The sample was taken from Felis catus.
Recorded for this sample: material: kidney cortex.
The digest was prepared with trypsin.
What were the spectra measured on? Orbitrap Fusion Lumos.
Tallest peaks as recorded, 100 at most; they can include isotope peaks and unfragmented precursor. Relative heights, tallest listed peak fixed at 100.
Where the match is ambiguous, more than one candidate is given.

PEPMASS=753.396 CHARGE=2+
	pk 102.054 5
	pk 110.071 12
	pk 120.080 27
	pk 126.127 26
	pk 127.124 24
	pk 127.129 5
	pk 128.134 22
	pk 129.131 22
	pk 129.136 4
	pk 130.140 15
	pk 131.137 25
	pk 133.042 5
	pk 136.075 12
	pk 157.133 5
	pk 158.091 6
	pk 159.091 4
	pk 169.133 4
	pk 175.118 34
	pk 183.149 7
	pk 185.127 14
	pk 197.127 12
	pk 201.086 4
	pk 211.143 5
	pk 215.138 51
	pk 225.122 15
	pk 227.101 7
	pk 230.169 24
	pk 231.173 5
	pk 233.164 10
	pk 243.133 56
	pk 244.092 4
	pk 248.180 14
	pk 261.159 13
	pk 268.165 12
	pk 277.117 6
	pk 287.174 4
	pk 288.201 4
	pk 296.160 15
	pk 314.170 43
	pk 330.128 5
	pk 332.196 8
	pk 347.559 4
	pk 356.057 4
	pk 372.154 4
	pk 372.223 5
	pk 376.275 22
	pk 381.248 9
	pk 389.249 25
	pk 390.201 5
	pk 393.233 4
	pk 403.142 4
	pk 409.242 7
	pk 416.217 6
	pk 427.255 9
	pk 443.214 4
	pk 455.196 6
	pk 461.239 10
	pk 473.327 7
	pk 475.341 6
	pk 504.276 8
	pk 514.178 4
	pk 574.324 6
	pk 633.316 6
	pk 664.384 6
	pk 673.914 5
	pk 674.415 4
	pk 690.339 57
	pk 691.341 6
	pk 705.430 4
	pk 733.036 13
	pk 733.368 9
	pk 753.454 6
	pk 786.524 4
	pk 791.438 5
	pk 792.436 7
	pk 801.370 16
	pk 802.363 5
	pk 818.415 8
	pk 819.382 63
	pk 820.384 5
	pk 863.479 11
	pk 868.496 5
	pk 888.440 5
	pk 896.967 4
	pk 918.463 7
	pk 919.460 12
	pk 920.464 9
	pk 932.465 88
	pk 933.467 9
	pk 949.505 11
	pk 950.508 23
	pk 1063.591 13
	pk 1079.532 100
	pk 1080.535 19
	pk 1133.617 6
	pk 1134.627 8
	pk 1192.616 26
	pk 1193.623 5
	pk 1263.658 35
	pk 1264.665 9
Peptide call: ELALFLEGEDTLR, probability 99%
Modifications: none | Calculated mass: 1504.7773 Da | Matched intensity: 70% | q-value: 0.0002 | From protein: Acyl-coenzyme A oxidase (ACOX3, A0ABI7Z2U2) | Organism: Felis catus | Neutral mass: 1504.777 Da | Residues whose order the peaks leave open: E1-L2
Identified fragments:
* 175.12 = y1 +R
* 288.20 = y2 +L
* 389.25 = y3 +T
* 504.28 = y4 +D
* 633.32 = y5 +E
* 690.34 = y6 +G
* 819.38 = y7 +E
* 932.47 = y8 +L
* 1079.53 = y9 +F
* 1192.62 = y10 +L
* 1263.66 = y11 +A
* 243.13 = b2 +EL
* 314.17 = b3 +A
* 427.26 = b4 +L
* 574.32 = b5 +F
* 158.09 = y1-NH3
* 372.22 = y3-NH3
* 801.37 = y7-H2O
* 225.12 = b2-H2O
* 296.16 = b3-H2O
* 409.24 = b4-H2O
* 102.05 = a1
* 215.14 = a2
* 157.13 = internal-LA-CO
* 185.13 = internal-LA
* 233.16 = internal-LF-CO
* 261.16 = internal-LF
* 332.20 = internal-ALF
* 390.20 = internal-FLE
* 403.14 = internal-GEDT
* 120.08 = imm F
* 126.13 = tag reporter
* 127.12 = tag reporter
* 127.13 = tag reporter
* 128.13 = tag reporter
* 129.13 = tag reporter
* 129.14 = tag reporter
* 130.14 = tag reporter
* 131.14 = tag reporter
* 691.34 = y6+i
* 820.38 = y7+i
* 933.47 = y8+i
* 1080.54 = y9+i
* 1193.62 = y10+i
* 1264.67 = y11+i